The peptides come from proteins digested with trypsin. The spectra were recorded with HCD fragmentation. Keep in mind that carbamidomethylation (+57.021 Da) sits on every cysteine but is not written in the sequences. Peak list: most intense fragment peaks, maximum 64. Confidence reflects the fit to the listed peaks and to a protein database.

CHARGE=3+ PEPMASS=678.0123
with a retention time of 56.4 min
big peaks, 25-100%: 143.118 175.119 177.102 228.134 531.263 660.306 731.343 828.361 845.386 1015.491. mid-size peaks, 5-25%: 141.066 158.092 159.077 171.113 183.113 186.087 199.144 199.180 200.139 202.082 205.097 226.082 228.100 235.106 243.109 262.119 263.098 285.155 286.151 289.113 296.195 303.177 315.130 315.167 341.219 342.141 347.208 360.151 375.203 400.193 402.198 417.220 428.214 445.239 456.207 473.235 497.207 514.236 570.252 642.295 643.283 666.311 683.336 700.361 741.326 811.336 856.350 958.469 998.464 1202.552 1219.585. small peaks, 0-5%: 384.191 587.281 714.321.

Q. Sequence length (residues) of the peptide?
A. Peptide length = 19 residues.

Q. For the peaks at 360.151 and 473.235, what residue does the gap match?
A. The two peaks differ by 113.084; this matches leucine or isoleucine (L/I), residue mass 113.084.

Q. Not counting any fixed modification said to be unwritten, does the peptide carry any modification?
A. No, none.

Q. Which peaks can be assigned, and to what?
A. b2-H2O = 141.07, LG-CO internal = 143.12, y1-NH3 = 158.09, b2 = 159.08, LG internal = 171.11, y1 = 175.12, GF-CO internal = 177.10, NA internal = 186.09, NL-CO internal = 200.14, SN internal = 202.08, GF internal = 205.10, b3-H2O = 228.10, NL internal = 228.13, NQ internal = 243.11, GFG internal = 262.12, GIN internal = 285.16, y2-NH3 = 286.15, SSN internal = 289.11, y2 = 303.18, NAE internal = 315.13, SNL internal = 315.17, LNL internal = 341.22, b4-H2O = 342.14, b4 = 360.15, LGFG internal = 375.20, y3-NH3 = 400.19, SSNL internal = 402.20, y3 = 417.22, INAE internal = 428.21, a5 = 445.24, b5-NH3 = 456.21, b5 = 473.24, y4-NH3 = 514.24, y4 = 531.26, b6-NH3 = 570.25, b6 = 587.28, y5-H2O = 642.30, y5-NH3 = 643.28, y5 = 660.31, b7-NH3 = 683.34, b7 = 700.36, y6-NH3 = 714.32, y6 = 731.34, y7-NH3 = 828.36, y7 = 845.39, y8 = 958.47, y9-NH3 = 998.46, y9 = 1015.49, y11-NH3 = 1202.55, y11 = 1219.59

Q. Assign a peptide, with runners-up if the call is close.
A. ASSNLNLLGFGINAENNQR (prob. 99%)

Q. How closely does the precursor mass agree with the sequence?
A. The m/z calculates to 678.0117, so the error is +0.8 ppm.